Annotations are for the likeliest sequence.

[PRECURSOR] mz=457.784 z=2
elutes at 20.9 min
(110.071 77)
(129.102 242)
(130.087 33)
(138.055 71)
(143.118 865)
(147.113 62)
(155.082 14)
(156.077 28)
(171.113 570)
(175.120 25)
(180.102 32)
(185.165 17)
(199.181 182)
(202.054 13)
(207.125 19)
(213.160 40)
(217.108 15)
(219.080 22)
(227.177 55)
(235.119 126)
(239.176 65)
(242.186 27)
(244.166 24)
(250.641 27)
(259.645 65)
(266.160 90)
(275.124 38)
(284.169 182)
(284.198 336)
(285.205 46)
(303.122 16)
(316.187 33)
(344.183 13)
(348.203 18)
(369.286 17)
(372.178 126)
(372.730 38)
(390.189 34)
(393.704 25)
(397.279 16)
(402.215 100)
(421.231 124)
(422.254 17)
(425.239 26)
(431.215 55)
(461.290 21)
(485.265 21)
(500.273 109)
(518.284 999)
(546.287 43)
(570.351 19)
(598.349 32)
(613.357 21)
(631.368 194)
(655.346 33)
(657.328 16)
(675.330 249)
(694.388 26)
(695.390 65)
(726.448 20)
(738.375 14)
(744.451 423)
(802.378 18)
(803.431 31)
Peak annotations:
ion	m/z
y4	518.284
a2	143.118
b2	171.113
y6	744.451
b3	284.198
y1-H2O	129.102
y5	631.368
int(LI-CO)	199.181
y2	284.169
int(PHH)	372.178
int(PH)	235.119
y3	421.231
y4-H2O	500.273
y2-H2O	266.160
immonium H	110.071
y4^2	259.645
y1	147.113
int(LI)	227.177
int(VL)	213.160
y6^2	372.730
int(HH)	275.124
y1-NH3	130.087
y5^2	316.187
int(LIPH)	461.290
int(IPHH)	485.265
int(PH-CO)	207.125
int(IPH)	348.203
int(VL-CO)	185.165
a4	369.286
b4	397.279
Rank 1: AVLIPHHK
Confidence in the match: very high, 99%
Runners-up: nothing close
PTMs: none | Explained intensity: 80% | Source protein: SEC23-interacting protein (Sec23ip, A6IA18) | Residues: 842-849 | Species: Rattus norvegicus

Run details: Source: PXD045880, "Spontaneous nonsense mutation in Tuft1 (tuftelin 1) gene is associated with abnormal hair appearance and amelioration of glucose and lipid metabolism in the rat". The sample was taken from Rattus norvegicus. Conditions of this sample: strain: BXH6 recombinant inbred; material: liver; genotype: wild type. Digested with trypsin. Acquisition: HCD on Orbitrap Exploris 480.